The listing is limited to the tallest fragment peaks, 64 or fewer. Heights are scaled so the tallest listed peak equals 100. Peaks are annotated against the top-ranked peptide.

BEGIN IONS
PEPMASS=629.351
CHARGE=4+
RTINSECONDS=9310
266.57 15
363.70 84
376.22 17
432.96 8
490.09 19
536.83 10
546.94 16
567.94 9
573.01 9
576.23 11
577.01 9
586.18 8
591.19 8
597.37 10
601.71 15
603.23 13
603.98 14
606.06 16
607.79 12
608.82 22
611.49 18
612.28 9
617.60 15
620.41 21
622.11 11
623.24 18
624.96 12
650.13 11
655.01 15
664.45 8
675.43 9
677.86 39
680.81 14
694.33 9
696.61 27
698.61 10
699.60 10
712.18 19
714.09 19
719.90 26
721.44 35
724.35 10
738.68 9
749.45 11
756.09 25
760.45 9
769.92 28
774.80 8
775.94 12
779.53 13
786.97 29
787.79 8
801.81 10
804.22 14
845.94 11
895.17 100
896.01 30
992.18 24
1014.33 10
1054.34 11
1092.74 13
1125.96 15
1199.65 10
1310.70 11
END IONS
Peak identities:
y1 +K(tmt) 376.22
y4 +IDR 760.45
y7 +NAF 1092.74
y7++ 546.94
y8++ +L 603.23
y10++ +SV 696.61
y11++ +F 769.92
y13++ +SY 895.17
b3 +(tmt)-RQP 611.49
b4++ +D 363.70
b8++ 606.06
b10++ +VL 712.18
b15++ or y15-H2O++ 992.18
precursor-H2O++++ 624.96
Candidate: (tmt)-RQPDSYFSVLNAFIDRK(tmt)
Certainty: 99%
Modified residues: a TMT 6/10/11-plex tag on the N-terminus and a TMT 6/10/11-plex tag on K17
Formula: C109[13C]8H182N28[15N]2O31
Calculated mass: 2513.3796 Da
Explained intensity: 36%
Bonds covered: 9 of 16
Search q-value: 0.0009
Source protein: Cysteine protease ATG4B (ATG4B, Q9Y4P1)
Protein's organism: Homo sapiens
Precursor neutral mass: 2513.375 Da
Residues whose order the peaks leave open: R1-P3, S5-Y6, N11-F13, I14-R16

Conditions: The material is from Homo sapiens. The sample was digested using trypsin. Run on Orbitrap Fusion, fragmented with CID. Low-resolution MS/MS; allow 0.5 m/z on fragment masses.